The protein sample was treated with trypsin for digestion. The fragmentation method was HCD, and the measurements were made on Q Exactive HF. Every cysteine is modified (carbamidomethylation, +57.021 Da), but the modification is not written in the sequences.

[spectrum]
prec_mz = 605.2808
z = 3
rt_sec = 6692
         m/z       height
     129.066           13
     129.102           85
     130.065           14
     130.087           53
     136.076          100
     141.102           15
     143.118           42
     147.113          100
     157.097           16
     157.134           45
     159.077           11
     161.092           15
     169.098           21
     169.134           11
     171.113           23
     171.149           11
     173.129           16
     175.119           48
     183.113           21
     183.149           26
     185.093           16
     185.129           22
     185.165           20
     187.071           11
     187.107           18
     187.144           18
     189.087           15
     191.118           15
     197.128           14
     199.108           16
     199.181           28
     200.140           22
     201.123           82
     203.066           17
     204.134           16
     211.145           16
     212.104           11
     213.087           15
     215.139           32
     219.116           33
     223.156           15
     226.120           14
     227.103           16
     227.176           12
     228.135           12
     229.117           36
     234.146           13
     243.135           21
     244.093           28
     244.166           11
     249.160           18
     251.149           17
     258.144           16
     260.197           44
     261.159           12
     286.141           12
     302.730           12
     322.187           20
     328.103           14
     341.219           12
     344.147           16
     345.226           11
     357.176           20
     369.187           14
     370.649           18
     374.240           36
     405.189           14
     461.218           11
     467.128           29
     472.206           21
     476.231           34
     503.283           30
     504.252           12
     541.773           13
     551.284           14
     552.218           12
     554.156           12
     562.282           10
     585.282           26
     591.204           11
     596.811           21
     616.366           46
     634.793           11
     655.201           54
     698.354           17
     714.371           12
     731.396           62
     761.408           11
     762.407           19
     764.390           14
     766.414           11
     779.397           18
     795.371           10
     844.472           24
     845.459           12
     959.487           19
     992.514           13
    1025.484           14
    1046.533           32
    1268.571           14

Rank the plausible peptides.
TSM(ox)GM(ox)DISDLDLENIK
Match probability: 99%
Competing matches: none

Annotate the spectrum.
y1-H2O (129.102) | y1-NH3 (130.087) | y1 (147.113) | a2 (161.092) | b2 (189.087) | y2 (260.197) | int. DLD (344.147) | int. LEN (357.176) | y3 (374.240) | int. M(ox)GM(ox)D (467.128) | int. DLEN (472.206) | y4 (503.283) | b6-CH4SO (591.204) | y5 (616.366) | b6 (655.201) | y6-NH3 (714.371) | y6 (731.396) | y7 (844.472) | y9 (1046.533)

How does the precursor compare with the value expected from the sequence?
Computed m/z 605.2780, giving +4.6 ppm error.

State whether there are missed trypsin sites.
None.